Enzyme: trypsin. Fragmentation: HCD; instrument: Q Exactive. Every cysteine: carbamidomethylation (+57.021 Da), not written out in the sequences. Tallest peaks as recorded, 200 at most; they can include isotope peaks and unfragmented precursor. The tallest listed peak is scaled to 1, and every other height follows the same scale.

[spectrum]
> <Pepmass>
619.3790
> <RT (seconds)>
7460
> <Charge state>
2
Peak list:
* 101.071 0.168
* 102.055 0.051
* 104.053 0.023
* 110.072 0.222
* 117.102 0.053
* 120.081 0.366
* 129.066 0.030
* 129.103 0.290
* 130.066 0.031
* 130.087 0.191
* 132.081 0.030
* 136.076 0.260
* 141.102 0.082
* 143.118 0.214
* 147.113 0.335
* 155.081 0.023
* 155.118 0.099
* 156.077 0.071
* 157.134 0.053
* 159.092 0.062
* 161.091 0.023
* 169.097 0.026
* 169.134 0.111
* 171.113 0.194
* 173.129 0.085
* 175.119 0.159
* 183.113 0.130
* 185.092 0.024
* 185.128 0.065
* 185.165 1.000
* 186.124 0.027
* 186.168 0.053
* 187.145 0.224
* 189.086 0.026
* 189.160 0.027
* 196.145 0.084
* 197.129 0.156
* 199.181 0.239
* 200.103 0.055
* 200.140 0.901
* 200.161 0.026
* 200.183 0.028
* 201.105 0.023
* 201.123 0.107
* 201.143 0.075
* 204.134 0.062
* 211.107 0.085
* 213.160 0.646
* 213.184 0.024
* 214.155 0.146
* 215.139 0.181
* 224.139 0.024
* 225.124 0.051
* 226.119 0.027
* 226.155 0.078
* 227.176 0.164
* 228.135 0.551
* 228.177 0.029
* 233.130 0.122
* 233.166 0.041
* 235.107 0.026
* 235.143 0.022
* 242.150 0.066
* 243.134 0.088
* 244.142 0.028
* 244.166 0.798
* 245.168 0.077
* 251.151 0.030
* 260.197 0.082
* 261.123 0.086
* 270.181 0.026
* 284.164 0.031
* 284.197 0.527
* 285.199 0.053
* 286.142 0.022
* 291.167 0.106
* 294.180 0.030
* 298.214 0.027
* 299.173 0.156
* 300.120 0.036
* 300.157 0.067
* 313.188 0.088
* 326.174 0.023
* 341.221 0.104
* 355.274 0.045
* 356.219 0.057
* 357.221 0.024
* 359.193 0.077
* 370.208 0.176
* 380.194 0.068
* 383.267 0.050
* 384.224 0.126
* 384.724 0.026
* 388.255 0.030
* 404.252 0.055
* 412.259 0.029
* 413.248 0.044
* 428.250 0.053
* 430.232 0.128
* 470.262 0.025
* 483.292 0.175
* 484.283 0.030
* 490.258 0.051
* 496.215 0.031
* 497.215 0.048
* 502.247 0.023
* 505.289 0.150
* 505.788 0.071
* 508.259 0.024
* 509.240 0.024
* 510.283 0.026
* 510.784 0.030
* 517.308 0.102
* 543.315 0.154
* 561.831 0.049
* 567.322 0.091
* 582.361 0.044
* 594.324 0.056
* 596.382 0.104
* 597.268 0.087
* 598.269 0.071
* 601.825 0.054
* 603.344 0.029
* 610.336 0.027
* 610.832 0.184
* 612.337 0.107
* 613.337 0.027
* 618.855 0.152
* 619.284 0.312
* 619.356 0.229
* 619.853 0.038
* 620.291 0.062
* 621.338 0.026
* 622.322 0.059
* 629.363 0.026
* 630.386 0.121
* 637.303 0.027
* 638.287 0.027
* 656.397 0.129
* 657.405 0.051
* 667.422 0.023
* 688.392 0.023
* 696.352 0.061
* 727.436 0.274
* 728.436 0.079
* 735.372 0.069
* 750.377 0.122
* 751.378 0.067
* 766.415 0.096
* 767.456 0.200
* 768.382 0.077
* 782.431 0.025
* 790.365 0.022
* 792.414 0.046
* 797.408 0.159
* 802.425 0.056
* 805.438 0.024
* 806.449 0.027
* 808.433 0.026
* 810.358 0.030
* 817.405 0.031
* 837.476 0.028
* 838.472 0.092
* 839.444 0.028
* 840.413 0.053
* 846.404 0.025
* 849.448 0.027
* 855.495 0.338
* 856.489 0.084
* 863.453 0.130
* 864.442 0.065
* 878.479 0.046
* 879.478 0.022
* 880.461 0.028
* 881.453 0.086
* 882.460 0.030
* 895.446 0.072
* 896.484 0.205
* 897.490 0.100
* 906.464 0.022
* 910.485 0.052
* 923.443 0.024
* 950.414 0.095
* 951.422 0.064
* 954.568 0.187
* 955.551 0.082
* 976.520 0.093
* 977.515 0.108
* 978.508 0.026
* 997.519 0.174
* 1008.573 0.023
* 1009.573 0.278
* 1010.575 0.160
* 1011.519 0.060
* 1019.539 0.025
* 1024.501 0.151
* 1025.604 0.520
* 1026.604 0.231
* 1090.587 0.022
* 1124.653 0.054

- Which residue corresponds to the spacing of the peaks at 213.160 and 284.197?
  Here the gap is 71.037, a match for alanine (A) with its residue mass of 71.037.

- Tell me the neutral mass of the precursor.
  From (m/z − 1.00728) × 2 we get 1236.743 Da.

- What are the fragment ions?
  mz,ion
147.113,y1 +K
244.166,y2 +P
359.193,y3 +D
430.232,y4 +A
543.315,y5 +I
656.397,y6 +I
727.436,y7 +A
855.495,y8 +Q
428.250,y8++
954.568,y9 +V
1025.604,y10 +A
213.160,b2 +IV
284.197,b3 +A
383.267,b4 +V
582.361,b6 +QA
129.103,y1-H2O
130.087,y1-NH3
226.155,y2-H2O
837.476,y8-H2O
838.472,y8-NH3
1008.573,y10-NH3
185.165,a2
355.274,a4
270.181,int VAV
298.214,int AII
299.173,int AVQ
300.157,int IAD
313.188,int QAI
370.208,int AVQA
412.259,int VQAI
101.071,imm. Q
186.168,a2 13C
245.168,y2 13C
285.199,b3 13C
657.405,y6 13C
728.436,y7 13C
1026.604,y10 13C

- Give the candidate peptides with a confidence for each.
  IVAVQAIIADPK 99%

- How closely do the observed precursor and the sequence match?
  Compared with the calculated m/z (619.3794), the error amounts to -0.6 ppm.

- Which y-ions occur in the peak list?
  y1, y2, y3, y4, y5, y6, y7, y8, y9 and y10.

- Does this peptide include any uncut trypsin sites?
  It has none.

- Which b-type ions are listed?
  b2, b3, b4 and b6.